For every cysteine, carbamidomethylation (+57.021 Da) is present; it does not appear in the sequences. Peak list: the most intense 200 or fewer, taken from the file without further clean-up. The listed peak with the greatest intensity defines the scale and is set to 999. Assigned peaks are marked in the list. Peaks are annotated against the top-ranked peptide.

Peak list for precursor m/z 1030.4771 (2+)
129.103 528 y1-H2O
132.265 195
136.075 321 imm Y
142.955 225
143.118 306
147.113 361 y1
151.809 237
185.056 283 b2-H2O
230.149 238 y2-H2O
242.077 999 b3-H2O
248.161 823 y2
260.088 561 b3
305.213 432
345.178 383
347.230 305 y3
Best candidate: DSGIGSEGGQETFDGYLVTK (60%)

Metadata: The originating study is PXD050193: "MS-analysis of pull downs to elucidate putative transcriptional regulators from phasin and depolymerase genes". Material from Cupriavidus necator H16 was analysed. The peptides come from proteins digested with trypsin. The measurements were made on Q Exactive HF. Fragment peaks have been charge-reduced to 1+ wherever their charge could be determined.